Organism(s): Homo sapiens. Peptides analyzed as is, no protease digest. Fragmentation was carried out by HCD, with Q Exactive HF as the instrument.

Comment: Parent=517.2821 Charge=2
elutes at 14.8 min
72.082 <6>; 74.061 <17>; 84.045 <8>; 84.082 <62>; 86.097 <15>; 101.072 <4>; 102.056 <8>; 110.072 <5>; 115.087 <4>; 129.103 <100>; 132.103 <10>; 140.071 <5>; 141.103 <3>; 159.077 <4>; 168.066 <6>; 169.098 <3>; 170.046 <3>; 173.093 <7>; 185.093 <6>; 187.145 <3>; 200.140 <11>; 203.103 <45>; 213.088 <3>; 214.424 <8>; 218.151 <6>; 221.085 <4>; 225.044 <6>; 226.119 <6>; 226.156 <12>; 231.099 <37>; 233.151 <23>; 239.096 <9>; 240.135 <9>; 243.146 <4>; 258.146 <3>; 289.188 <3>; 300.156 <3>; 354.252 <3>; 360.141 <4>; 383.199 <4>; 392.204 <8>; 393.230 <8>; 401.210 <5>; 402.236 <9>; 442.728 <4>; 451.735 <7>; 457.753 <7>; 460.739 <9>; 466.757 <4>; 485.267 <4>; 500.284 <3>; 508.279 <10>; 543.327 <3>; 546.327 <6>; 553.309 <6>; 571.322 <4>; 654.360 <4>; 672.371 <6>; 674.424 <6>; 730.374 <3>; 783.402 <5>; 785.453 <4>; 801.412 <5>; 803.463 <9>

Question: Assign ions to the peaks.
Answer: 132.103 = y1, 233.151 = y2, 546.327 = y5, 674.424 = y6, 803.463 = y7, 402.236 = y7²⁺, 466.757 = y8²⁺, 231.099 = b2, 360.141 = b3, 730.374 = b6, 801.412 = b7, 401.210 = b7²⁺, 451.735 = b8²⁺, 785.453 = y7-H2O, 393.230 = y7-H2O²⁺, 457.753 = y8-H2O²⁺, 213.088 = b2-H2O, 783.402 = b7-H2O, 392.204 = b7-H2O²⁺, 442.728 = b8-H2O²⁺, 74.061 = a1, 203.103 = a2, 508.279 = p-H2O²⁺, 173.093 = internal AT, 200.140 = internal KA, 240.135 = internal EK-H2O, 243.146 = internal KN, 258.146 = internal EK, 500.284 = internal EKNK, 84.045 = Imm-E-H2O, 84.082 = Imm-K-NH3, 86.097 = Imm-L/I, 102.056 = Imm-E

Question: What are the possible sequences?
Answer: TEEKNKATL
Assignment confidence: 99%
Runners-up: none close

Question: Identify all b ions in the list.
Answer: b2, b3, b6, b7 and b8.

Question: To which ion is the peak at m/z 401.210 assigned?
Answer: m/z 401.210 represents b7²⁺, namely the first 7 residues (TEEKNKA), charge 2+.